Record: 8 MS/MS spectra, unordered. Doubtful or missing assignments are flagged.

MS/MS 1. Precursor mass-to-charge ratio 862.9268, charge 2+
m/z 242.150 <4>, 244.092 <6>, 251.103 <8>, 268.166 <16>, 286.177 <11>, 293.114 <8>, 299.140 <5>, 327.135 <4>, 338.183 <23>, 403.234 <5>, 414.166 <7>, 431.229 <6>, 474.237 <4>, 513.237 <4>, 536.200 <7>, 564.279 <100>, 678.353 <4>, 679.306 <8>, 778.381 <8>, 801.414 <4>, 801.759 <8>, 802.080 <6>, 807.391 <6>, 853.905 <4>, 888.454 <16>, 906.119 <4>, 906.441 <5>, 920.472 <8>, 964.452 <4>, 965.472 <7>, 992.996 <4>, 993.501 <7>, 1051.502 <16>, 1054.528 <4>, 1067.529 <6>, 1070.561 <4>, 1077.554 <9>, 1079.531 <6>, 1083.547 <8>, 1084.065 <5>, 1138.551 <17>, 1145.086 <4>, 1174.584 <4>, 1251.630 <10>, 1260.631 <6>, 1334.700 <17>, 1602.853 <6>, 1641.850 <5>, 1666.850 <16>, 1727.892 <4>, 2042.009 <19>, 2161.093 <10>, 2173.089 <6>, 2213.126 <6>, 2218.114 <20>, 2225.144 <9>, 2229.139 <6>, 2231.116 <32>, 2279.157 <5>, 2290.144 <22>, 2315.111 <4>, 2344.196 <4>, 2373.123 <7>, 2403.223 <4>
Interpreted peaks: 474.237 = b4; 888.454 = y8; 1051.502 = y9; 1138.551 = y10; 1251.630 = y11
Assignment: TMLQISYPMEN[+0.9840]GIVK
Certainty: weak, 40%

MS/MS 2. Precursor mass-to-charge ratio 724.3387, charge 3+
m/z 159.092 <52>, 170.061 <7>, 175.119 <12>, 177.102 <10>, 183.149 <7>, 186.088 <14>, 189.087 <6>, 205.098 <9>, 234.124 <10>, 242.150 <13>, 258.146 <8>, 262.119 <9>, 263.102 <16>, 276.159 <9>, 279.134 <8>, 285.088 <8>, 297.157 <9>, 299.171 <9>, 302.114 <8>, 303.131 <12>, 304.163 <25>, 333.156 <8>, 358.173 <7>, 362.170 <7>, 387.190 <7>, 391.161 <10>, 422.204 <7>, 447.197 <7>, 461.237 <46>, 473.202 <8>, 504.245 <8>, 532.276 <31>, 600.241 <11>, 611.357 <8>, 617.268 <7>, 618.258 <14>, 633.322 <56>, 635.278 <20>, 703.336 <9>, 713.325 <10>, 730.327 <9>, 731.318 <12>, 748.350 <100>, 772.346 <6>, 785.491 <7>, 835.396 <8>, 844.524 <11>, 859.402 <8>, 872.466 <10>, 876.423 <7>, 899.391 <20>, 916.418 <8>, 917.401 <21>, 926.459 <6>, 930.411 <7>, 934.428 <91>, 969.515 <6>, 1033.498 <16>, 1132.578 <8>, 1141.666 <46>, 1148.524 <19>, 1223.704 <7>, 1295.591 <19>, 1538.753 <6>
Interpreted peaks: 159.092 = imm W; 177.102 = int FG-CO; 186.088 = int GQ; 189.087 = b2; 205.098 = int FG; 234.124 = int NF-CO; 242.150 = int QI; 258.146 = y2-H2O; 262.119 = int NF; 263.102 = int FD; 276.159 = y2; 299.171 = int GQI; 302.114 = int WD; 303.131 = b3; 333.156 = int FGQ; 358.173 = int TAGQ; 362.170 = int FDV; 387.190 = y3-NH3; 391.161 = int QFD; 447.197 = int NFGQ; 461.237 = y4; 504.245 = int IQFD; 532.276 = y5; 617.268 = b6-H2O; 618.258 = b6-NH3; 633.322 = y6; 635.278 = b6; 731.318 = y7-NH3; 859.402 = b8-NH3; 876.423 = b8; 916.418 = y8-H2O; 917.401 = y8-NH3; 934.428 = y8; 1033.498 = y9; 1148.524 = y10; 1295.591 = y11
Assignment: STNFGQIQFDVWDTAGQEK
Certainty: very strong, 99%
Theoretical neutral mass: 2169.9967 Da
Precursor error: -1.1 ppm
Intensity explained: 61%
Order taken from the database: S1-T2, F4-Q6, I7-Q8, W12-D13, G16-Q17, E18-K19

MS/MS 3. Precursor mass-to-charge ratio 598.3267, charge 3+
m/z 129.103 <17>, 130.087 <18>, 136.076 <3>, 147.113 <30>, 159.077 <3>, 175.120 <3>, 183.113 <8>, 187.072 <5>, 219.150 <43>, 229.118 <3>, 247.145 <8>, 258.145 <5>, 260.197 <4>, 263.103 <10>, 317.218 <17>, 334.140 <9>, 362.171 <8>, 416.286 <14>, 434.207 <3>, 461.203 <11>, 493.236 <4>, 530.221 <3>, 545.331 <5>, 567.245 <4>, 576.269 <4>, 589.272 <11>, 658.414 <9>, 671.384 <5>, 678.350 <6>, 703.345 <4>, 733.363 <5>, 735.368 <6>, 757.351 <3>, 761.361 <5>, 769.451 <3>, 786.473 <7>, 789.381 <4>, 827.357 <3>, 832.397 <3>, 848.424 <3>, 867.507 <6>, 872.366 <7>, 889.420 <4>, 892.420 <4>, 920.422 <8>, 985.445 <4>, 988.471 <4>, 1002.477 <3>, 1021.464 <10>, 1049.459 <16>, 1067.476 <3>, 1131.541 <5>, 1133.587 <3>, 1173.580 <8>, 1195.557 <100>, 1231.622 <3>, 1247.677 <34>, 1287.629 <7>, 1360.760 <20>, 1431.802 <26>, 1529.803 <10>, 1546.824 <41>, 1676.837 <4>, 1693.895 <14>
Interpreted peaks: 129.103 = y1-H2O; 130.087 = y1-NH3; 147.113 = y1; 159.077 = int DA-CO; 187.072 = int DA; 219.150 = a2; 229.118 = int EV; 247.145 = b2; 260.197 = y2; 263.103 = int FD; 317.218 = y3; 334.140 = int FDA; 362.171 = b3; 416.286 = y4; 545.331 = y5; 658.414 = y6; 757.351 = b7; 769.451 = y7-NH3; 786.473 = y7; 1231.622 = b11-NH3; 1247.677 = y11; 1360.760 = y12; 1431.802 = y13; 1529.803 = y14-NH3; 1546.824 = y14; 1693.895 = y15
Assignment: VFDALND[-18.0106]IHQLEVGIK
Certainty: strong, 85%
Theoretical neutral mass: 1791.9519 Da
Precursor error: +3.5 ppm
Intensity explained: 55%
Protein: Pyruvate carboxylase (SMACR_05967, A0A8S8ZUM7)
Taxon: Sordaria macrospora
Order taken from the database: N6-D7, I8-H9

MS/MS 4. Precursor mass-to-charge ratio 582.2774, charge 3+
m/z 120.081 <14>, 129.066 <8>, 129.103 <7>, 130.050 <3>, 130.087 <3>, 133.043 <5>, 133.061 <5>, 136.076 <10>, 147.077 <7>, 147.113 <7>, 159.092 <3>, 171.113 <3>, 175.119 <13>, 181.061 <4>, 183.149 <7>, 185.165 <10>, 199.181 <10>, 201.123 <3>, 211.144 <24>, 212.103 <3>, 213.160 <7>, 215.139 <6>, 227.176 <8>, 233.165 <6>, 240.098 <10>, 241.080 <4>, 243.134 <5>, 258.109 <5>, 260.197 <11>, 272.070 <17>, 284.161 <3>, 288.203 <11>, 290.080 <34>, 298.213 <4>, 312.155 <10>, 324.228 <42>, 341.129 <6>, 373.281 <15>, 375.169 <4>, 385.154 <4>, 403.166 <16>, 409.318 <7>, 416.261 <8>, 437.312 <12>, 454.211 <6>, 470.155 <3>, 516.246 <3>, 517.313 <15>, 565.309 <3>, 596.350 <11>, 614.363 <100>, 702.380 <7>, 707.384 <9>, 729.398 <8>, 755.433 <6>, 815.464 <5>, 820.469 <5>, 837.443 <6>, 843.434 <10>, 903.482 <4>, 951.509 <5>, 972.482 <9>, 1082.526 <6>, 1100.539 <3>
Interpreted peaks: 130.050 = b1; 133.043 = imm C(cam); 175.119 = y1; 199.181 = int LL-CO; 215.139 = int LE-CO; 227.176 = int LL; 240.098 = int EQ-H2O; 243.134 = int LE; 258.109 = int EQ; 272.070 = b2-H2O; 288.203 = y2; 290.080 = b2; 375.169 = a3; 385.154 = b3-H2O; 403.166 = b3; 416.261 = y3; 516.246 = b4; 517.313 = y4; 596.350 = y5-H2O; 614.363 = y5; 729.398 = y6; 843.434 = y7; 972.482 = y8; 1082.526 = y9-H2O; 1100.539 = y9
Assignment: [+27.9949]-TC[+57.0215]LLEQENDPTQLR
Certainty: moderate, 80%
Could also be: T[+27.9949]C[+57.0215]LLEQENDPTQLR - very weak, 5%
Positional isomers that this scan does not fully resolve.
Protein: Biotin carboxylase (SMACR_09567, A0A8S8ZG96)
Taxon: Sordaria macrospora

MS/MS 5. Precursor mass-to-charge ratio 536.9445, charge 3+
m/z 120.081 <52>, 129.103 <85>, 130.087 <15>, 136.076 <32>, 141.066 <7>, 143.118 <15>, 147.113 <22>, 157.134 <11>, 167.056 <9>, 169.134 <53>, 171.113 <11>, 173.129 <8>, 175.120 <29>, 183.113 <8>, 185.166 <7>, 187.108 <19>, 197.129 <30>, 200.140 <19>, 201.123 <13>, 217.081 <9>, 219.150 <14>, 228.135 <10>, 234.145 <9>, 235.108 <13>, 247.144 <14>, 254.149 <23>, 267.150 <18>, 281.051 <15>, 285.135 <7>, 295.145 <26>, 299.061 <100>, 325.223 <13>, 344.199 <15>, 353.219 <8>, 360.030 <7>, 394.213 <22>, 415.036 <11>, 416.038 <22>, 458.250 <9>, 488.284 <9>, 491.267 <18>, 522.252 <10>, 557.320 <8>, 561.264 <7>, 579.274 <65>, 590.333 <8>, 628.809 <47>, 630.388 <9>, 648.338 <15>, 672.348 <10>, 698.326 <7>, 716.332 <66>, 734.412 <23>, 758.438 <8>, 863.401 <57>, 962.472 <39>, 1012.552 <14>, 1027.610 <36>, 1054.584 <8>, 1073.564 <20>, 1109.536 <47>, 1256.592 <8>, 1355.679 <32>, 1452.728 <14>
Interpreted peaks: 120.081 = imm F; 129.103 = a1; 130.087 = y1-NH3; 147.113 = y1; 169.134 = int PV-CO; 197.129 = int PV; 219.150 = int VF-CO; 234.145 = y2; 247.144 = int VF; 254.149 = b2; 267.150 = int FF-CO; 285.135 = int FH; 295.145 = int FF; 325.223 = a3; 344.199 = int PVF; 353.219 = b3; 394.213 = int VFF; 491.267 = int PVFF; 522.252 = y6; 561.264 = y7-H2O; 579.274 = y7; 590.333 = int PVFFV; 628.809 = y12^2+; 698.326 = y8-H2O; 716.332 = y8; 863.401 = y9; 962.472 = y10; 1012.552 = b8-H2O; 1109.536 = y11; 1355.679 = y13; 1452.728 = y14
Assignment: K[+27.9949]PVFFVFHGGSGSSK
Certainty: moderate, 70%
Could also be: [+27.9949]-KPVFFVFHGGSGSSK - very weak, 15%
Positional isomers that this scan does not fully resolve.
Protein: Fructose-bisphosphate aldolase (SMACR_08213, A0A8S8ZDL3)
Taxon: Sordaria macrospora

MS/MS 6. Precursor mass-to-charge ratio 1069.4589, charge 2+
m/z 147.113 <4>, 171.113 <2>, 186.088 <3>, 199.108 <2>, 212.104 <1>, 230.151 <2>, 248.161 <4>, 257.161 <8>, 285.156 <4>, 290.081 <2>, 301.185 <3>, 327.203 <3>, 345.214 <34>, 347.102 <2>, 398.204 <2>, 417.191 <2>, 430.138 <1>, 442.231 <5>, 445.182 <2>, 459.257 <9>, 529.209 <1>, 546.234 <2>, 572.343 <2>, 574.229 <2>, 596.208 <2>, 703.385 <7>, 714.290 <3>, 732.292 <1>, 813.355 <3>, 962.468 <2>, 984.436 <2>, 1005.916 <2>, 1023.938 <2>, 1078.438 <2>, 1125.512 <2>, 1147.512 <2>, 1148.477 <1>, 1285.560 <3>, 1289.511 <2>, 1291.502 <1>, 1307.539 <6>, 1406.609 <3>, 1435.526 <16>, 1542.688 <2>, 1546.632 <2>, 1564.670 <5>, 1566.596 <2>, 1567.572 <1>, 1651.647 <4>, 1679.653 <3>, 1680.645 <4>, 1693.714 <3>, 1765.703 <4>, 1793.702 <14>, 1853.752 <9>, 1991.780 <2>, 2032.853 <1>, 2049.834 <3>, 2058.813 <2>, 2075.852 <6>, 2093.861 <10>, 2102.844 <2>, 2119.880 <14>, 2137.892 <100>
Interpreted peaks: 147.113 = y1; 171.113 = int PT-CO; 186.088 = b3; 199.108 = int PT; 212.104 = int NP; 230.151 = y2-H2O; 248.161 = y2; 257.161 = a4; 285.156 = b4; 290.081 = int C[+57.0215]E; 327.203 = y3-H2O; 345.214 = y3; 347.102 = int C[+57.0215]EG; 417.191 = a5; 442.231 = y4-NH3; 445.182 = b5; 459.257 = y4; 546.234 = a6; 572.343 = y5; 574.229 = b6; 703.385 = y6; 714.290 = b8-H2O; 732.292 = b8; 813.355 = b9-H2O; 984.436 = y9; 1147.512 = y10; 1307.539 = y11; 1406.609 = y12; 1435.526 = b14; 1564.670 = y14; 1651.647 = a16; 1679.653 = b16; 1680.645 = b16 iso1; 1693.714 = y15; 1765.703 = a17; 1793.702 = b17; 1853.752 = y16; 1991.780 = b19; 2049.834 = y19-NH3; 2137.892 = parent
Assignment: AGGVC[+57.0215]EGTVC[+57.0215]YSGDMLNPTK plus a sodium ion in place of a proton (+21.982 Da), site not determined
Certainty: strong, 90%
Protein: Pyruvate carboxylase (SMACR_05967, A0A8S8ZUM7)
Taxon: Sordaria macrospora

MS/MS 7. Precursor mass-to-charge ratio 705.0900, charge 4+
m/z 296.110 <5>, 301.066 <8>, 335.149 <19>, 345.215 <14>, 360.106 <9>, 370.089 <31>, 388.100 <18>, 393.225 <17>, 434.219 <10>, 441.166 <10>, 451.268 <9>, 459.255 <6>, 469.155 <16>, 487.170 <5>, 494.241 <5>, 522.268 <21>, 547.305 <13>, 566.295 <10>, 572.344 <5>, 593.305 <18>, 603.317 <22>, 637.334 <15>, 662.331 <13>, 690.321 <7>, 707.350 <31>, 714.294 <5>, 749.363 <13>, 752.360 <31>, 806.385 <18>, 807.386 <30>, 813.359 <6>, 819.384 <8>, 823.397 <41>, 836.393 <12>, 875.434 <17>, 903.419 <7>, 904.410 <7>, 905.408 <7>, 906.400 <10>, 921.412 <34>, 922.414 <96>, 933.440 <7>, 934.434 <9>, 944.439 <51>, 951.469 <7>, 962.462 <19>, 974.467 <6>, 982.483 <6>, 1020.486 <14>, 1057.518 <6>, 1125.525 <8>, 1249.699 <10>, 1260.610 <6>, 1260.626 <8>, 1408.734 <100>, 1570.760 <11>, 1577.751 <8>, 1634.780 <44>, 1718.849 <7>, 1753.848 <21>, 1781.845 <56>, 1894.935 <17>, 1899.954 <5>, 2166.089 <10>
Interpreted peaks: 393.225 = y3; 522.268 = y4; 593.305 = y5; 690.321 = y6-NH3; 707.350 = y6; 836.393 = y7; 905.408 = y8-H2O; 906.400 = y8-NH3; 982.483 = b18-H2O^2+; 1125.525 = y20-H2O^2+; 1260.610 = b11; 1577.751 = b14; 1634.780 = b15; 1753.848 = a16; 1781.845 = b16; 1894.935 = b17
Assignment: IAVEHGAQM[+15.9949]IH[+57.0215]PGYGFLSENAEFAR
Certainty: very weak, 15%
Could also be: IAVEH[+57.0215]GAQM[+15.9949]IHPGYGFLSENAEFAR - very weak, 15%
Positional isomers that this scan does not fully resolve.

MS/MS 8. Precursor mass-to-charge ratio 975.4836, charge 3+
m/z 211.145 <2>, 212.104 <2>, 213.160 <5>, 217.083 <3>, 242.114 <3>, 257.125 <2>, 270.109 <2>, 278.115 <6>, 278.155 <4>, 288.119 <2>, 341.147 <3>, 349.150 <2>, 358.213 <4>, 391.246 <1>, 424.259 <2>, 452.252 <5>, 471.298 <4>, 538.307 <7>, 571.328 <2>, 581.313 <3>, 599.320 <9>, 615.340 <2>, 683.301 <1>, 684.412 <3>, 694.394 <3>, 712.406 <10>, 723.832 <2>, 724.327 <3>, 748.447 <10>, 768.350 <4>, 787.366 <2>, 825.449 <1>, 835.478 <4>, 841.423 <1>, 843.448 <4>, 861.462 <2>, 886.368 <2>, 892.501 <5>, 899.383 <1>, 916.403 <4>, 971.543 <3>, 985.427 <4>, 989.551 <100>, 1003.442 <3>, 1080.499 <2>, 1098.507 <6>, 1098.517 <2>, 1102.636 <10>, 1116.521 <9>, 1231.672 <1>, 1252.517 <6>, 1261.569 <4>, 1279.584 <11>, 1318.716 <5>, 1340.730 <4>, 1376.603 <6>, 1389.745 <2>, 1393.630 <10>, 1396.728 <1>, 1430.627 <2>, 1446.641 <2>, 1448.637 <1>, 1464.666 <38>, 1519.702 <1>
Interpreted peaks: 211.145 = int IP; 213.160 = b2; 217.083 = int SE; 242.114 = int PGS; 257.125 = int NAA; 270.109 = int ASE-H2O; 278.115 = int YN; 278.155 = y2; 288.119 = int ASE; 349.150 = int YNA; 358.213 = int PIF; 452.252 = int PGSPI; 471.298 = int PIFI; 538.307 = y4; 599.320 = int PGSPIF; 748.447 = y6; 787.366 = b7; 835.478 = y7; 892.501 = y8; 899.383 = b8-NH3; 916.403 = b8; 971.543 = y9-H2O; 985.427 = b9-H2O; 989.551 = y9; 1003.442 = b9; 1098.507 = b10-H2O; 1102.636 = y10; 1116.521 = b10; 1231.672 = y11; 1261.569 = b11-H2O; 1279.584 = b11; 1318.716 = y12; 1376.603 = b12-NH3; 1389.745 = y13; 1393.630 = b12; 1446.641 = b13-H2O; 1464.666 = b13
Assignment: VLSED[-18.0106]NFESLYNAAASEIPGSPIFIMK
Certainty: weak, 60%
Could also be: VLSE[-18.0106]DNFESLYNAAASEIPGSPIFIMK - very weak, 15%; VLS[-18.0106]EDNFESLYNAAASEIPGSPIFIMK - very weak, 10%; VLSEDNFE[-18.0106]SLYNAAASEIPGSPIFIMK - very weak, 5%
Positional isomers that this scan does not fully resolve.
Protein: Biotin carboxylase (SMACR_09567, A0A8S8ZG96)
Taxon: Sordaria macrospora

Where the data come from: This sample is of Sordaria macrospora origin. The digest was prepared with trypsin. Instrument: Q Exactive HF. The software merged each recognised isotope cluster into one peak at charge 1.